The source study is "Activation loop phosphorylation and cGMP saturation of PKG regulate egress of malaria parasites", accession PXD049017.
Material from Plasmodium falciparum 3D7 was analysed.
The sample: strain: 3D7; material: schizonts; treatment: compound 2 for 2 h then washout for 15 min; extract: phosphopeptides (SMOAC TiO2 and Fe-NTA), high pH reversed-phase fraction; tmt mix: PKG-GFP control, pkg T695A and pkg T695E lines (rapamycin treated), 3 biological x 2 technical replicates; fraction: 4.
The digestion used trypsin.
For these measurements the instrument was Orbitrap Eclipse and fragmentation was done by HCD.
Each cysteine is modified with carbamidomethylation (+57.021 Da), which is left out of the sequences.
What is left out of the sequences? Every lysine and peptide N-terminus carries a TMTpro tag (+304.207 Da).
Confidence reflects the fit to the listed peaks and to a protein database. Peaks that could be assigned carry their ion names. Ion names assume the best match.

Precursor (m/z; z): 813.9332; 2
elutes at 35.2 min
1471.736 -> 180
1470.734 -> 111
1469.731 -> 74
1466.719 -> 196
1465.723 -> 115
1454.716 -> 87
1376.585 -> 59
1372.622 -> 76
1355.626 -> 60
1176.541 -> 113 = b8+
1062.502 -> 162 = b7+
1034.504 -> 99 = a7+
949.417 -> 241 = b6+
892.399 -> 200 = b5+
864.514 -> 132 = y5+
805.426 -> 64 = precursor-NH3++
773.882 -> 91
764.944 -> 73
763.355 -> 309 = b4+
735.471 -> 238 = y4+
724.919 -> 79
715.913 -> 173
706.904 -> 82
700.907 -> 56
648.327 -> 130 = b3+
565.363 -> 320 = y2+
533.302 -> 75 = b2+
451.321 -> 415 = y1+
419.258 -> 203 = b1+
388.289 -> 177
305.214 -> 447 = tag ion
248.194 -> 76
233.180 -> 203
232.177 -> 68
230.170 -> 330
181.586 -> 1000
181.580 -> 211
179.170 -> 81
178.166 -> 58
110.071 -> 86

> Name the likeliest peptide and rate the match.
NNDDEGINK (confident)

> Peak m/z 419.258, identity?
m/z 419.258: b1+, the first residue (N), charge 1+.

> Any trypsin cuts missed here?
No site was missed.

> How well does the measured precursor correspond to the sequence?
theoretical_mz=813.9326; error=+0.8 ppm.

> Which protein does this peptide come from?
EMP1-trafficking protein (PF3D7_0730900, Q8IBF2), residues 511 to 519.